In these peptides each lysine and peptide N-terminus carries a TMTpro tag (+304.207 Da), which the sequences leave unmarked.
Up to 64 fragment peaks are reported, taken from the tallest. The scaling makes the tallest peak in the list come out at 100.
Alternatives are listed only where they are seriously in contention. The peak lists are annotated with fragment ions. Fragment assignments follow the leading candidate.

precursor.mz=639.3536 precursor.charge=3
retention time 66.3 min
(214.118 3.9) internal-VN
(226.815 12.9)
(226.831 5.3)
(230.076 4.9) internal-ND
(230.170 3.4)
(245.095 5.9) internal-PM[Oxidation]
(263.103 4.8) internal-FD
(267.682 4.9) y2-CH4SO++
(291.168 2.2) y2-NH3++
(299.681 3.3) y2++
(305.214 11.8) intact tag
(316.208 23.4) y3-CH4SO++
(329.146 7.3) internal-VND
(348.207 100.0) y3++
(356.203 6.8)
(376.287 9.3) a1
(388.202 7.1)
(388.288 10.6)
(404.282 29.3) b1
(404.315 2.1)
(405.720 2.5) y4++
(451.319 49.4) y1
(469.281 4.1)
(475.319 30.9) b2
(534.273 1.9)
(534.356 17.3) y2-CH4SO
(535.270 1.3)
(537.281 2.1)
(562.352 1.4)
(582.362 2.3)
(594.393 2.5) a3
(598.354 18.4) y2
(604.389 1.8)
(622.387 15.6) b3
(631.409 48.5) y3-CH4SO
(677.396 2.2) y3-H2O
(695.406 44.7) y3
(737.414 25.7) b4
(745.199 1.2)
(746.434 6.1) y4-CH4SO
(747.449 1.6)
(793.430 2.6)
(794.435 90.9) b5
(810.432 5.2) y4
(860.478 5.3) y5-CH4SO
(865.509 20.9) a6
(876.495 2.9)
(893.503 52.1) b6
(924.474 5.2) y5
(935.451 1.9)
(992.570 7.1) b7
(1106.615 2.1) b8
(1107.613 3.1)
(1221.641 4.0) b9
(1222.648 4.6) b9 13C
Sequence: VAFDGVVNDPM[Oxidation]K
Match probability: 99%
Not ruled out: none close
Modifications: oxidation on M11
Formula: C73[13C]14H140N16[15N]4O25S
Precursor mass error: +1.0 ppm

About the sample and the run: Protease: trypsin. The data come from Orbitrap Fusion Lumos.